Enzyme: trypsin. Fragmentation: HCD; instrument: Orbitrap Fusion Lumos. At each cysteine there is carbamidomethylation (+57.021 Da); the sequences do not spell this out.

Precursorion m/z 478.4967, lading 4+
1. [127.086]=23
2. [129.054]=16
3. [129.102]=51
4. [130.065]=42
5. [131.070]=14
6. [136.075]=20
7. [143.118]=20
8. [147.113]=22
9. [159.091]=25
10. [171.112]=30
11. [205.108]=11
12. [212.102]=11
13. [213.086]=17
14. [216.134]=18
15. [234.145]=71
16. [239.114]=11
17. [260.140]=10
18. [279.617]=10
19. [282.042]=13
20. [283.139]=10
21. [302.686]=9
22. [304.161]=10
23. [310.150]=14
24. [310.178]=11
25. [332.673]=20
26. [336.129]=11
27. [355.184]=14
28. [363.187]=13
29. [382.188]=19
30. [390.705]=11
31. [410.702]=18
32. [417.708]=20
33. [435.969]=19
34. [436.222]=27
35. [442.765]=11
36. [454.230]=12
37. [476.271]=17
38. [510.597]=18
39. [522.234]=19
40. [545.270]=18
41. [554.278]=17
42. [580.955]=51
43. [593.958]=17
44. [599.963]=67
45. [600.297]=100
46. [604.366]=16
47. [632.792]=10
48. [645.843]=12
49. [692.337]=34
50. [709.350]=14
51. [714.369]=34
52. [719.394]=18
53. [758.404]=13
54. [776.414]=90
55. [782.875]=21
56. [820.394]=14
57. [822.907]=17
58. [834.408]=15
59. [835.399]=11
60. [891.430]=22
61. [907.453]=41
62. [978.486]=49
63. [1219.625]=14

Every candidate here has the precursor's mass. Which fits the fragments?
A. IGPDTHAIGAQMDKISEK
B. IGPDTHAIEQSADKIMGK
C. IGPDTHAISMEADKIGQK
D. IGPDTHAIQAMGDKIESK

Candidate D, IGPDTHAIQAMGDKIESK.

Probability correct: 0.98
Ions assigned: y1-H2O 129.102, a2 143.118, y1 147.113, b2 171.112, internal PD 213.086, y2-H2O 216.134, y2 234.145, internal TH 239.114, y5++ 302.686, internal THA 310.150, y3 363.187, y16++++ 435.969, y16++++ 13C 436.222, y8++ 454.230, y4 476.271, y10-NH3++ 545.270, y16+++ 580.955, y17+++ 599.963, y17+++ 13C 600.297, y5 604.366, y12++ 645.843, b7 692.337, b14-H2O++ 709.350, y13++ 714.369, y6 719.394, y7-H2O 758.404, y7 776.414, y8 907.453, y9 978.486, y11 1219.625